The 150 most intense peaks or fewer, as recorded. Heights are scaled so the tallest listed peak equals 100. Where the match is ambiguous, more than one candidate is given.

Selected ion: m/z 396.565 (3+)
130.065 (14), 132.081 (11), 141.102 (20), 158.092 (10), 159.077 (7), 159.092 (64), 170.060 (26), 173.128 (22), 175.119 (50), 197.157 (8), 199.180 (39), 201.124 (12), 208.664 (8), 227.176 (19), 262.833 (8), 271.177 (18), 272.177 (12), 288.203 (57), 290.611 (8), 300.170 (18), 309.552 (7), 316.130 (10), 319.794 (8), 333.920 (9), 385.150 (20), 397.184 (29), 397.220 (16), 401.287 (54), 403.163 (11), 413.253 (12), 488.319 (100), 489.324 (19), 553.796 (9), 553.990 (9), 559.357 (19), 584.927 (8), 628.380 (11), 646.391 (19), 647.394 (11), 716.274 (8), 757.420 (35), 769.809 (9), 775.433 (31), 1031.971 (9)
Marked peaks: 175.119 [y1 +R], 288.203 [y2 +L], 401.287 [y3 +L], 488.319 [y4 +S], 559.357 [y5 +A], 646.391 [y6 +S], 775.433 [y7 +E], 227.176 [b2 +IL], 413.253 [b3 +W], 158.092 [y1-NH3], 271.177 [y2-NH3], 628.380 [y6-H2O], 757.420 [y7-H2O], 199.180 [a2], 159.077 [SA internal], 173.128 [SL-CO internal], 201.124 [SL internal], 272.177 [LW-CO internal], 300.170 [LW internal], 316.130 [WE internal], 385.150 [WES-H2O internal], 403.163 [WES internal], 159.092 [immonium W], 489.324 [y4 iso1], 647.394 [y6 iso1]
Matches:
#1 ILWESASLLR (prob. 0.99)
Formula: C55H90N14O15
Share of listed intensity explained: 75%
Bond coverage: 8 of 9
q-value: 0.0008
Protein's organism: Bos taurus
Observed mass: 1186.673 Da

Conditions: The peptides come from proteins digested with trypsin. Note that the instrument was Q Exactive.